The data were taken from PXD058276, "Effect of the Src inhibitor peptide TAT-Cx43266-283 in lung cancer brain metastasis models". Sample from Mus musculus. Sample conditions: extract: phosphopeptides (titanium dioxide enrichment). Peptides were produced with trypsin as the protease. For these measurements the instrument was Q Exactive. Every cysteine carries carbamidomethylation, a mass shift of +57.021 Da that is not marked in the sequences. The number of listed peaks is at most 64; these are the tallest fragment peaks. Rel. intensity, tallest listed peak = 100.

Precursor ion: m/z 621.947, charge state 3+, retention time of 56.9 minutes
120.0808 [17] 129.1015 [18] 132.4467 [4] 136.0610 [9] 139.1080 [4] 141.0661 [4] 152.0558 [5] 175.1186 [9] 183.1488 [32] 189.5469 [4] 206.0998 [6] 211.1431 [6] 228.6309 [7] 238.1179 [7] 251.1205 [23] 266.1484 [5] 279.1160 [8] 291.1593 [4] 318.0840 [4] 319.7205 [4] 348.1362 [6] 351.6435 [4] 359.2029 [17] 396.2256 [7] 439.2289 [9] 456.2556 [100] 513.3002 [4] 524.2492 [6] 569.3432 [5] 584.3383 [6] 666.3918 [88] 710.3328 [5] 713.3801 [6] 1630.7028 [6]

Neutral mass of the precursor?
(m/z − 1.00728) × 3 = 1862.819 Da.

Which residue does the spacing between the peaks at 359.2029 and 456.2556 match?
Taking the difference yields 97.0527, in agreement with proline (P), residue mass 97.0528.

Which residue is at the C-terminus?
Arginine [R].

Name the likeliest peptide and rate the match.
MFS[Phospho]LQHDCVPLPPSR - very strong, 99%

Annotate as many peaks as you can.
y1: 175.1186
y3: 359.2029
y4: 456.2556
y4++: 228.6309
y5: 569.3432
y6: 666.3918
b2: 279.1160
y4-NH3: 439.2289
b3-H3PO4: 348.1362
a2: 251.1205
int(PL-CO): 183.1488
int(PL): 211.1431
Imm-F: 120.0808

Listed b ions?
b2.

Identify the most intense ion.
m/z: 456.2556 | Ion: y4 | Description: the last 4 residues (PPSR), charge 1+

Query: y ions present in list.
y1, y3, y4, y5 and y6.